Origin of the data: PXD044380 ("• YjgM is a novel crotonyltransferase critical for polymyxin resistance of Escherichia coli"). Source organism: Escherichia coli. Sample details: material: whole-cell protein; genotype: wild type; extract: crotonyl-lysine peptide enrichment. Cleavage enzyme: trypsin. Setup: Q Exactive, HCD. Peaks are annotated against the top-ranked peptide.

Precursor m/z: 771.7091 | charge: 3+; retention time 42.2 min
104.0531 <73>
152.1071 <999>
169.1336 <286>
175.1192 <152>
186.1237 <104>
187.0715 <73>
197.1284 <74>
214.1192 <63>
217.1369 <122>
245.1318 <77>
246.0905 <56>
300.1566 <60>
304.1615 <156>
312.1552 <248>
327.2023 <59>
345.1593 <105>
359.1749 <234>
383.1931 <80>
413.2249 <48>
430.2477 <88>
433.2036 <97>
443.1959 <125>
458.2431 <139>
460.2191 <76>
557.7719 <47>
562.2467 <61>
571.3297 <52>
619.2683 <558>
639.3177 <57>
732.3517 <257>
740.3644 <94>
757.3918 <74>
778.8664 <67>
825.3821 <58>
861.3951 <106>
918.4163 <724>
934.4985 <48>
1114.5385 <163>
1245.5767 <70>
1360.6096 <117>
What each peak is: 104.05 -> M immonium, 169.13 -> int. PV-CO, 175.12 -> y1, 186.12 -> int. NV-CO, 187.07 -> int. GE, 197.13 -> int. PV, 214.12 -> int. NV, 217.14 -> a2, 245.13 -> b2, 246.09 -> int. MN, 300.16 -> int. LGE, 304.16 -> y2, 312.16 -> int. PVD, 327.20 -> int. NVL, 345.16 -> int. MNV, 359.17 -> b3, 383.19 -> int. K(+68.03)GE, 430.25 -> a4, 433.20 -> y3, 443.20 -> int. DMK(+68.03), 458.24 -> b4, 557.77 -> y9(2+), 562.25 -> y4, 571.33 -> b5, 619.27 -> y5, 639.32 -> int. PVDMK(+68.03), 732.35 -> y6, 740.36 -> b7-NH3, 757.39 -> b7, 778.87 -> y13(2+), 861.40 -> y7, 918.42 -> y8, 1114.54 -> y9, 1245.58 -> y10, 1360.61 -> y11
Peptide matches:
  IMNVLGEPVDMK(+68.03)GEIGEEER (secure)
Mods: crotonylation on K12
Formula: C98H161N25O35S2
Error: +1.1 ppm
Explained intensity: 80%
Backbone bonds with an ion: 16 of 19
Neutral mass: 2312.105 Da